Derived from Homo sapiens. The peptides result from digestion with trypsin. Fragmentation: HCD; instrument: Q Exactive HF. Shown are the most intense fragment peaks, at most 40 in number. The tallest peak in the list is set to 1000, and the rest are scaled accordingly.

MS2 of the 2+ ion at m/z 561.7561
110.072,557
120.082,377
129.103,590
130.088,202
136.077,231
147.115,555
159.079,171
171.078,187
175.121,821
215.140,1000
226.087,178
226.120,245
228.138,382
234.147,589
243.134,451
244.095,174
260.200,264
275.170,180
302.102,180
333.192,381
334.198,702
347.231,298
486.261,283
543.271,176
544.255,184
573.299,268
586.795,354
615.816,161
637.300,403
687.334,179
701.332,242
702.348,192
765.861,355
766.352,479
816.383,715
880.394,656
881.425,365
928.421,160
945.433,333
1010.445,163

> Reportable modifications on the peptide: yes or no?
Yes, the peptide bears oxidation on M7.

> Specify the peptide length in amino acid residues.
A total of 9 residues.

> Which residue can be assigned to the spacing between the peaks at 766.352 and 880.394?
The separation is 114.042, consistent with asparagine (N) at residue mass 114.043.

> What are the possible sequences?
IENESDM(ox)IR (prob. 99%)

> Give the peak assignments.
m/z 175.121: y1
m/z 637.300: y5
m/z 766.352: y6
m/z 880.394: y7
m/z 243.134: b2
m/z 702.348: y6-64
m/z 945.433: y8-64
m/z 215.140: a2

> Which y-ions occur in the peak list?
y1, y5, y6 and y7.

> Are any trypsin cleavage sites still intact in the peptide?
Missed cleavages: none.

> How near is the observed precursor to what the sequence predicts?
The calculated m/z equals 561.7584; accordingly, the error equals -4.1 ppm.

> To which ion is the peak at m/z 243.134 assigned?
Identity of m/z 243.134: b2 - the first 2 residues (IE), charge 1+.